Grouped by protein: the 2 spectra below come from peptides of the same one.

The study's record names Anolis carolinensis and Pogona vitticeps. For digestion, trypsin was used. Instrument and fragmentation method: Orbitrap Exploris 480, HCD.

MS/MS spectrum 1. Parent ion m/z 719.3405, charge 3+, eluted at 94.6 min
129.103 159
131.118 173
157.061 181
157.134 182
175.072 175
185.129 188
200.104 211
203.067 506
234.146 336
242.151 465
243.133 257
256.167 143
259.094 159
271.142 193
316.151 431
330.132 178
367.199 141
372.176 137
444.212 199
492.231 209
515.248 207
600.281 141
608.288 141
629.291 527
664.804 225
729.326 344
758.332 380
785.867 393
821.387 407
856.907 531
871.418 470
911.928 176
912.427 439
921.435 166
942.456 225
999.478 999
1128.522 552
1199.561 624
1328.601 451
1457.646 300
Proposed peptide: SDIQAALEEAEGALEHEESK
P(correct): 0.99
Peak assignments:
129.103 y1-H2O
157.134 internal-AL-CO
175.072 a2
185.129 internal-AL
200.104 internal-QA
203.067 b2
234.146 y2
242.151 internal-IQ
243.133 internal-LE
256.167 internal-AAL
259.094 internal-EE
271.142 internal-QAA
316.151 b3
330.132 internal-EEA
372.176 internal-LEE
444.212 b4
492.231 y4
515.248 b5
600.281 y11++
629.291 y5
664.804 y12++
729.326 y13++
758.332 y6
785.867 y14++
821.387 y15++
856.907 y16++
871.418 y7
911.928 y17-H2O++
912.427 y17-NH3++
942.456 y8
999.478 y9
1128.522 y10
1199.561 y11
1328.601 y12
1457.646 y13

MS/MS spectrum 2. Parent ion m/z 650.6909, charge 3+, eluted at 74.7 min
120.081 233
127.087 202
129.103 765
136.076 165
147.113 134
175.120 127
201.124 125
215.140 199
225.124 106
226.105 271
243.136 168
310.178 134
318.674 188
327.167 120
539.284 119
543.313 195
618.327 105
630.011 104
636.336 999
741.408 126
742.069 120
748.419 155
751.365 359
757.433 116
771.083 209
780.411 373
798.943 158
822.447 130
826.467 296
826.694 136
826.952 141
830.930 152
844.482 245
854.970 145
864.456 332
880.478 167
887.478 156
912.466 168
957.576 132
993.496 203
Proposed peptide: ATEKLLTSLELDPTQYK
P(correct): 0.99
Peak assignments:
129.103 y1-H2O
136.076 imm Y
147.113 y1
201.124 internal-SL
215.140 internal-LT
225.124 internal-LE-H2O
243.136 internal-LE
310.178 y2
318.674 y5++
327.167 internal-PTQ
539.284 y4
543.313 b5
618.327 y5-H2O
636.336 y5
751.365 y6
826.467 b8-H2O
844.482 b8
864.456 y7
880.478 y15-H2O++
957.576 b9
993.496 y8

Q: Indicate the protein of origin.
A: LOW QUALITY PROTEIN: myosin-7B (MYH7B, A0ABM5G4M9, Pogona vitticeps).